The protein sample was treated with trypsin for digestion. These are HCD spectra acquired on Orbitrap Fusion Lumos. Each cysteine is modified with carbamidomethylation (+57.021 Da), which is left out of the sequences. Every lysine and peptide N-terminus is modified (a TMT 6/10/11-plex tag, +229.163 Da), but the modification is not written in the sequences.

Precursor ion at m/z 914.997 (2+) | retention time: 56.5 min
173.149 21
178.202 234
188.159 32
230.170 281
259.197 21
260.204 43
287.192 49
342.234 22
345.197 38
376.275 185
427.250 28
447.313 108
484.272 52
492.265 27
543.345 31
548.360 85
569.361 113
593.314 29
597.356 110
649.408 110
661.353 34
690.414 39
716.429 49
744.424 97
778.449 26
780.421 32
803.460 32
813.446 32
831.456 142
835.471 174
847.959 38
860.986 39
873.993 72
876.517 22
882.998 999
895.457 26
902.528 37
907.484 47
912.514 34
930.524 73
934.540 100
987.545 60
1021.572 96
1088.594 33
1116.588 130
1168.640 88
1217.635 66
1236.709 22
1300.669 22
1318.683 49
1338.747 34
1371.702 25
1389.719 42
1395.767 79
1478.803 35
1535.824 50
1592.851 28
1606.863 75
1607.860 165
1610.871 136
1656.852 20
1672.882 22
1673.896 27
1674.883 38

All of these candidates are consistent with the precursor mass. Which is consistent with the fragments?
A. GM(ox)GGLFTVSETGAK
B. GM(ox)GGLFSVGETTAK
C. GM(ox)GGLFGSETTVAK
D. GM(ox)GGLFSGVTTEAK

The answer is B. The b and y ions that match come to 8 for A, 14 for B, 8 for C and 11 for D.

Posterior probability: 99%
Labelled peaks:
ion	m/z
cleaved tag	230.170
a1+	259.197
b1+	287.192
y1+	376.275
b3-CH4SO+	427.250
y2+	447.313
b4-CH4SO+	484.272
y3+	548.360
b5-CH4SO+	597.356
y4+	649.408
b5+	661.353
b6-CH4SO+	744.424
y5+	778.449
b7-CH4SO+	831.456
y6+	835.471
parent-CH4SO++	882.998
b7+	895.457
b8-CH4SO+	930.524
y7+	934.540
b9-CH4SO+	987.545
y8+	1021.572
b10-CH4SO+	1116.588
y9+	1168.640
b11-CH4SO+	1217.635
b12-CH4SO+	1318.683
y11+	1338.747
b13-CH4SO+	1389.719
y12+	1395.767
y13-CH4SO+	1478.803